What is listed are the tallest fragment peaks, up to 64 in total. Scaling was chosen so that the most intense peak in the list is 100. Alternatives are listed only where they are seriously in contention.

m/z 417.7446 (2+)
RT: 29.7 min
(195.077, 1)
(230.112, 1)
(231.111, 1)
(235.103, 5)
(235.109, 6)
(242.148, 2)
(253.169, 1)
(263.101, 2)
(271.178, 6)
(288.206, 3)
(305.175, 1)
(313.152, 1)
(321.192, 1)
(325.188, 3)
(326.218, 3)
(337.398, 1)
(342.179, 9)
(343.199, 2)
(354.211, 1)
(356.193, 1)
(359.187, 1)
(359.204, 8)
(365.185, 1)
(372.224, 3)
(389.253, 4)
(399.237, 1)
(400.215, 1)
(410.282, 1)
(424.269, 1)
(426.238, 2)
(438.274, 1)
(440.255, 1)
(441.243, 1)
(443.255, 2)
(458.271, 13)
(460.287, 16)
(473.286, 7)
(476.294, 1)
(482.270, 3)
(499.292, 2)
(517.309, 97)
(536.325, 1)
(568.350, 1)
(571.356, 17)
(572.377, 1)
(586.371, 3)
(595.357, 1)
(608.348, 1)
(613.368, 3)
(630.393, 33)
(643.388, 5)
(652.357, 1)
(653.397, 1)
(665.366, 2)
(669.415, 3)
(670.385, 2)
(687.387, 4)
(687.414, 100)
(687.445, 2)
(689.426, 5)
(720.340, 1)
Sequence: FGLGATIR
Confidence in the match: 99%
Lower-ranked matches: -
Error: -1.5 ppm
Intensity explained: 67%
Protein match: Ribose-5-phosphate isomerase A (rpiA, Q57DB9)
Residues: 141-148
Order taken from the database: I7-R8
What each peak is:
  230.112 int. GAT
  242.148 int. LGA
  271.178 y2-NH3
  288.206 y2
  343.199 int. LGAT
  372.224 y3-NH3
  389.253 y3
  460.287 y4
  517.309 y5
  613.368 y6-NH3
  630.393 y6
  670.385 y7-NH3
  687.414 y7

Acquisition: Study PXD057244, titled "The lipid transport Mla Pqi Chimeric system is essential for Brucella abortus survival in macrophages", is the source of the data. Taxon: Brucella abortus. The sample: material: cell lysate; extract: Strep-tag affinity pull-down of MpcA (MagStrep XT beads). The proteins had been digested by trypsin. Data acquired on timsTOF Pro.